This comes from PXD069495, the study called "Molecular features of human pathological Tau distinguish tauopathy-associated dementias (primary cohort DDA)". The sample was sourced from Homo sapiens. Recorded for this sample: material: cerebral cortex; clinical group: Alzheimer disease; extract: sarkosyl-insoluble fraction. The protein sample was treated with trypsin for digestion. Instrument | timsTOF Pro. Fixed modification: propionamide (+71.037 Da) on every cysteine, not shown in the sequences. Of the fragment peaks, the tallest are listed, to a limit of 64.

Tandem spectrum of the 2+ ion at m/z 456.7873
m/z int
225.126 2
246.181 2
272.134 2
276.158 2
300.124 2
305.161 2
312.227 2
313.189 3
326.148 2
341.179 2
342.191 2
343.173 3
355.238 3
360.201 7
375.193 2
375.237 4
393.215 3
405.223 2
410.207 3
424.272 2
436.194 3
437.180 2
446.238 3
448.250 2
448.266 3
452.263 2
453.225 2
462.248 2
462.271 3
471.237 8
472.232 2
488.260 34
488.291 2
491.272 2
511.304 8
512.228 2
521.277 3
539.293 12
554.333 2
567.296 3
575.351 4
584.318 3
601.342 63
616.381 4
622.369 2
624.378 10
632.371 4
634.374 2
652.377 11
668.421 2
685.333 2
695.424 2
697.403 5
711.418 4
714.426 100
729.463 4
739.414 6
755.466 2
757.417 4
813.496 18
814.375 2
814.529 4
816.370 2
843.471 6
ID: VVLLQANR (secure)
Modified residues: none
Calculated mass: 911.5553 Da
Explained intensity: 61%
Cleavages seen: 5 of 7
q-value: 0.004
Protein match: Annexin A5 (ANXA5, P08758)
Order not fixed by the main ion series: A6-R8
Peak assignments: 272.134: y2-NH3+, 312.227: b3+, 313.189: internal LQA, 342.191: y3-H2O+, 343.173: y3-NH3+, 355.238: internal LLQ, 360.201: y3+, 471.237: y4-NH3+, 488.260: y4+, 584.318: y5-NH3+, 601.342: y5+, 697.403: y6-NH3+, 714.426: y6+, 813.496: y7+